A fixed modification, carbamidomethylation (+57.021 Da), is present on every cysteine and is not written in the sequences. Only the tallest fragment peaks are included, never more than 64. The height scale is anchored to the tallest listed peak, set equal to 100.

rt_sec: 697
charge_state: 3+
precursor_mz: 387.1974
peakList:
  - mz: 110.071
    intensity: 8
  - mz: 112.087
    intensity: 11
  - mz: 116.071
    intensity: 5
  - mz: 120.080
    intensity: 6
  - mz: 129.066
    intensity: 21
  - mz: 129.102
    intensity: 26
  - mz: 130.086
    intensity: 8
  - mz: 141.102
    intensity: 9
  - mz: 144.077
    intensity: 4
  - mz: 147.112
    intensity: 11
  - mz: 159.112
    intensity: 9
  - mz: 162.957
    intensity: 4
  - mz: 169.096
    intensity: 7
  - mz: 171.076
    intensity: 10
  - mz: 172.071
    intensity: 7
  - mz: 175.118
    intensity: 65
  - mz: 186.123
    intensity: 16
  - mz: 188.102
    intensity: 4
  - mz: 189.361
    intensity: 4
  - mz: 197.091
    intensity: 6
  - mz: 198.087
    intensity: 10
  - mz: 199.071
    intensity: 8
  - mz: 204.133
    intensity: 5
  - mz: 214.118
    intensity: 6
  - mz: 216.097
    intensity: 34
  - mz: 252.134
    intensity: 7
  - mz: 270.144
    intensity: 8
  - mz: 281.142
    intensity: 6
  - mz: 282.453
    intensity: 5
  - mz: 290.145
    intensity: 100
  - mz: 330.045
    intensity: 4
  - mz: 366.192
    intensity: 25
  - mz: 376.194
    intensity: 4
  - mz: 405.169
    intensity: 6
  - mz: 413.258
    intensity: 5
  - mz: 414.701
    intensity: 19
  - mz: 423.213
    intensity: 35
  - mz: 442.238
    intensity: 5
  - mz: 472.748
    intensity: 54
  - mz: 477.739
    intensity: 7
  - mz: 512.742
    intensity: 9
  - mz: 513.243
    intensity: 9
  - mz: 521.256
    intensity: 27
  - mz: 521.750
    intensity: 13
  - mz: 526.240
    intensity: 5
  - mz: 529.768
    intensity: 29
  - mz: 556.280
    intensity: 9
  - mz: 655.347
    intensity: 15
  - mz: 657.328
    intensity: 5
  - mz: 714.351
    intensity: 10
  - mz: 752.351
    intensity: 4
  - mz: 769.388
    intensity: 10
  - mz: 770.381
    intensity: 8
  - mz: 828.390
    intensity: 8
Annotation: 175.118 y1 | 290.145 y2 | 405.169 y3 | 281.142 y4 2+ | 366.192 y6 2+ | 423.213 y7 2+ | 472.748 y8 2+ | 529.768 y9 2+ | 216.097 b2 | 657.328 y5-NH3 | 714.351 y6-NH3 | 828.390 y7-NH3 | 414.701 y7-NH3 2+ | 521.256 y9-NH3 2+ | 198.087 b2-H2O | 199.071 b2-NH3 | 188.102 a2 | 144.077 internal NG-CO | 172.071 internal NG | 186.123 internal NV-CO | 214.118 internal NV | 442.238 internal GLRD | 112.087 R-NH3 immonium
Top candidate: TNVNGLRDDR
Chance of being right: 99%
Chemical formula: C45H78N18O18; Precursor error: -3.3 ppm; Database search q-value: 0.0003; Protein match: Complement C3 isoform X1 (LOC106564830, A0A1S3L7F1); Position in protein: 424-433

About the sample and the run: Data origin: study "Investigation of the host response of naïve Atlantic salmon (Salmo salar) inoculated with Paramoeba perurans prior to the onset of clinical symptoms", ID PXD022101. organism=Salmo salar. Sample conditions: material: blood serum. The protease used was trypsin. Tandem mass spectra were obtained on Q Exactive by means of HCD fragmentation.